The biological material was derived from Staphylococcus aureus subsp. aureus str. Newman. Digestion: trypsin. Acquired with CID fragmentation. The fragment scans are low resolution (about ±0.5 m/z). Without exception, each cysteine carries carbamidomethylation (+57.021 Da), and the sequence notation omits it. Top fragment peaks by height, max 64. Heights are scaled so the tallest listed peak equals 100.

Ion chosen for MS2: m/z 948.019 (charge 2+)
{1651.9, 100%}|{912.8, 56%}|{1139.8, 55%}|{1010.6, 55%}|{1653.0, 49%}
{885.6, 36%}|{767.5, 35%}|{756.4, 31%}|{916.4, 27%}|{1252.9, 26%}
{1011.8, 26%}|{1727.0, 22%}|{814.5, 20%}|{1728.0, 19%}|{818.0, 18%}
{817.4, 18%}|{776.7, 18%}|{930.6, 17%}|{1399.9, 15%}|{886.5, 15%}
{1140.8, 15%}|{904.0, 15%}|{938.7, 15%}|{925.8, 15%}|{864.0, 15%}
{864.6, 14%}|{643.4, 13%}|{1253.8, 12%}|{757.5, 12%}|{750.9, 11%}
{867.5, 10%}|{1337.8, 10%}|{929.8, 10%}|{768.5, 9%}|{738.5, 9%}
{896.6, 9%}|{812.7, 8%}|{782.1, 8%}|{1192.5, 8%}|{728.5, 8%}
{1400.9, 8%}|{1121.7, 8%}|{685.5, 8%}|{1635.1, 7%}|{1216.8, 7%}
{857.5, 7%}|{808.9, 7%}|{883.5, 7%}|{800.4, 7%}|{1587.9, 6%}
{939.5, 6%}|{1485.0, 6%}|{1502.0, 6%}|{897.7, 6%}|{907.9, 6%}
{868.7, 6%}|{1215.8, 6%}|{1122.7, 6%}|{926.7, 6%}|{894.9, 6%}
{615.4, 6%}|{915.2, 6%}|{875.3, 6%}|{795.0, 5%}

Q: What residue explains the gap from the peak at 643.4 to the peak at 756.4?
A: With a residue mass of 113.1, leucine or isoleucine (L/I) matches the gap of 113.0.

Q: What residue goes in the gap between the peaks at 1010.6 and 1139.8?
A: A gap of 129.2 fits glutamate (E), residue mass 129.0.

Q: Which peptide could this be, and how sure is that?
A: APPETFIEPNKINTVPK
Match probability: 0.99
Alternatives: n/a

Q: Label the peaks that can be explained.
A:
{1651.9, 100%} b15+|{912.8, 56%} y16++|{1139.8, 55%} y10+|{1010.6, 55%} y9+|{1653.0, 49%} b15+ isotope
{885.6, 36%} b8+|{767.5, 35%} ?|{756.4, 31%} b7+|{916.4, 27%} ?|{1252.9, 26%} y11+
{1011.8, 26%} y9+ isotope|{1727.0, 22%} y15+|{814.5, 20%} ?|{1728.0, 19%} y15+ isotope|{818.0, 18%} ?
{817.4, 18%} ?|{776.7, 18%} ?|{930.6, 17%} ?|{1399.9, 15%} y12+|{886.5, 15%} b8+ isotope
{1140.8, 15%} y10+ isotope|{904.0, 15%} ?|{938.7, 15%} ?|{925.8, 15%} ?|{864.0, 15%} y15++
{864.6, 14%} ?|{643.4, 13%} b6+|{1253.8, 12%} y11+ isotope|{757.5, 12%} b7+ isotope|{750.9, 11%} y13++
{867.5, 10%} b8-H2O+|{1337.8, 10%} b12+|{929.8, 10%} ?|{768.5, 9%} ?|{738.5, 9%} b7-H2O+
{896.6, 9%} y8-NH3+|{812.7, 8%} ?|{782.1, 8%} ?|{1192.5, 8%} ?|{728.5, 8%} a7+
{1400.9, 8%} y12+ isotope|{1121.7, 8%} y10-H2O+|{685.5, 8%} ?|{1635.1, 7%} ?|{1216.8, 7%} ?
{857.5, 7%} a8+|{808.9, 7%} ?|{883.5, 7%} ?|{800.4, 7%} ?|{1587.9, 6%} ?
{939.5, 6%} ?|{1485.0, 6%} ?|{1502.0, 6%} ?|{897.7, 6%} y8-NH3+ isotope|{907.9, 6%} ?
{868.7, 6%} b8-H2O+ isotope|{1215.8, 6%} ?|{1122.7, 6%} ?|{926.7, 6%} ?|{894.9, 6%} ?
{615.4, 6%} a6+|{915.2, 6%} ?|{875.3, 6%} ?|{795.0, 5%} ?

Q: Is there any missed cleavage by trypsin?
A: 1, on the C-terminal side of K11.

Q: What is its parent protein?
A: Ribonuclease J 1 (rnj1, Q99V09), residues 274 to 290.

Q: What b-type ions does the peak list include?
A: b6, b7, b8, b12 and b15.